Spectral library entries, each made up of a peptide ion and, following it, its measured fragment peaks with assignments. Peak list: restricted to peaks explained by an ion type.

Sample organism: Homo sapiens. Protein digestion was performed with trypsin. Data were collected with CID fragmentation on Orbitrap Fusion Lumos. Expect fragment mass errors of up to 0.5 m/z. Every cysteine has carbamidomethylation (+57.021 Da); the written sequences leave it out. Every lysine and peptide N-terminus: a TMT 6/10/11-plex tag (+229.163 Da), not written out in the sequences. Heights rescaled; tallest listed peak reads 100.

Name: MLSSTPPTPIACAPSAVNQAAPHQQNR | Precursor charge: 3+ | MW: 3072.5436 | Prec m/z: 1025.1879
ProductMz    I(rel)     label
-----------------------------
   474.38         4        b2
   545.28         6        y4
   561.30         5        b3
   648.46         9        b4
   663.46         9   b11(2+)
   721.47         7        a5
   731.44        12    b5-H2O
   749.51        61        b5
   759.46        20   y14(2+)
   762.46         5    y6-NH3
   779.44       100        y6
   780.47         8      y6+i
   795.02         6   y15(2+)
   850.51        27        y7
   875.05         4   y16(2+)
   910.50         7   y17(2+)
   921.53        18        y8
  1044.62        34        b8
  1045.56         4      b8+i
  1049.60         5        y9
  1112.76        13   b20(2+)
  1163.04        33   y22(2+)
  1163.69        32       y10
  1164.79         3     y10+i
  1254.70        18       b10
  1255.88         6     b10+i
  1262.74        13       y11
  1265.28         8   b23(2+)
  1300.65         3   y25(2+)
  1325.77        10       b11
  1329.18        14   b24(2+)
  1393.37         5   b25(2+)
  1450.33         7   b26(2+)
  1485.82        15       b12
  1517.79        48       y14
  1518.79         9     y14+i
  1556.84        39       b13
  1557.76         4     b13+i
  1588.95         5       y15
  1748.81         5       y16
  1819.90         4       y17
  1910.97         7       b17
//
How sure: 99%

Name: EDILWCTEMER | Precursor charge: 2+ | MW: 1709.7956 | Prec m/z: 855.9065
ProductMz    I(rel)     label
-----------------------------
   331.28         9        a1
   359.23        16        b1
   418.20         8    y3-NH3
   435.29        18        y3
   474.29       100        b2
   475.29        29      b2+i
   587.35        31        b3
   588.37        13      b3+i
   665.26        19        y5
   700.53        51        b4
   825.41        29        y6
   886.44         9        b5
  1011.43        28        y7
  1124.59        20        y8
  1237.66        31        y9
  1276.71         8        b8
  1335.63         9   y10-NH3
  1536.80         8       b10
//
How sure: 99%

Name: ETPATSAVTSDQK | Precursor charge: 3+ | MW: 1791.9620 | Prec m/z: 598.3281
ProductMz    I(rel)     label
-----------------------------
   353.76         5    y4(2+)
   376.34        40        y1
   377.32        12      y1+i
   404.39        14    y5(2+)
   408.88         4    b6(2+)
   432.22         8        a2
   435.54        49 b7-H2O(2+)
   444.46        40    b7(2+)
   494.12        82    b8(2+)
   504.39        27        y2
   532.83         6    y8(2+)
   544.62       100    b9(2+)
   579.08        75 b10-H2O(2+)
   583.21        15    y9(2+)
   619.41        31        y3
   620.36        14      y3+i
   688.49         7    y4-H2O
   706.45        26        y4
   707.40        13      y4+i
   789.47         4    y5-H2O
   790.45         5    y5-NH3
   807.54        28        y5
   808.50        18      y5+i
   887.48        14        b7
   906.61         4        y6
   986.57        11        b8
//
How sure: 99%

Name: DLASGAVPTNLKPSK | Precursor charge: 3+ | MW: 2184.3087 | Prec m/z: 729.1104
ProductMz    I(rel)     label
-----------------------------
   345.26        14        b1
   376.27         7        y1
   430.28         5        a2
   458.31        13        b2
   516.00         8    y5(2+)
   529.36        15        b3
   542.38         3    y3-H2O
   560.42        81        y3
   561.40         7      y3+i
   572.95        11    y6(2+)
   616.41         7        b4
   672.05        94    y8(2+)
   673.47         9        b5
   712.65         3 y9-H2O(2+)
   716.50         3        a6
   721.51         7    y9(2+)
   723.25         9 p-H2O(3+)
   744.50        31        b6
   745.52         3      b6+i
   757.12         3   y10(2+)
   785.66        11   y11(2+)
   813.62       100   b12(2+)
   829.23        23   y12(2+)
   843.55        59        b7
   844.58         7      b7+i
   864.67        22   y13(2+)
   905.68         3   b14(2+)
   917.67        12        y4
   921.16        13   y14(2+)
  1030.73         4        y5
  1155.69         3       b10
  1342.94        18        y8
  1343.91         4      y8+i
//
How sure: 99%